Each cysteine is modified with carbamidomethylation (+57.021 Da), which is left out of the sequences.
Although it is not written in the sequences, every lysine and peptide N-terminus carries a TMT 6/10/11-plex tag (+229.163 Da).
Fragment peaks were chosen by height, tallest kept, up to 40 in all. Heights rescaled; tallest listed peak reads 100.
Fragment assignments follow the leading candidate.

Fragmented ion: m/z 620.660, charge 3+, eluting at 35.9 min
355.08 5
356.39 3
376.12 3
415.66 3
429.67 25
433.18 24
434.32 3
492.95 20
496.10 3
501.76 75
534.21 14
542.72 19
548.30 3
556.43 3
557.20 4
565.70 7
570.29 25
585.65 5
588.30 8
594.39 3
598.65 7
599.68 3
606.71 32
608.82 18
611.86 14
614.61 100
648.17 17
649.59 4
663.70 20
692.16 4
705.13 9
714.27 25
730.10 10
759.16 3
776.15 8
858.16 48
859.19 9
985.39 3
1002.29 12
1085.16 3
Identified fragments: 376.12 (y1); 433.18 (y2); 534.21 (y3); 648.17 (y4); 776.15 (y5); 1002.29 (y7); 501.76 (y7(2+)); 565.70 (y8(2+)); 496.10 (b2); 730.10 (b4); 858.16 (b5); 429.67 (b5(2+)); 542.72 (b7(2+)); 606.71 (b8(2+)); 663.70 (b9(2+)); 714.27 (b10(2+)); 759.16 (y5-NH3); 985.39 (y7-NH3); 705.13 (b10-H2O(2+)); 492.95 (y7-H2O(2+) or y7-NH3(2+)); 614.61 (precursor-H2O(3+)); 434.32 (y2 iso1); 859.19 (b5 iso1)
Sequences that fit:
  EHSFQPEQNTGK [confident]
Mods: only the fixed ones
Monoisotopic mass: 1858.9579 Da
Matched intensity: 81%
Bonds covered: 8 of 11
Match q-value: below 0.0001
Protein match: WD repeat-containing protein 18 (Wdr18, Q4VBE8)
Location: 252-263
Neutral mass: 1858.958 Da
Residues the ladder does not order: E1-H2, S3-F4, P6-E7

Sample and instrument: Species sampled: Mus musculus. Digest: trypsin. Note that fragmentation was by CID. Expect fragment mass errors of up to 0.5 m/z.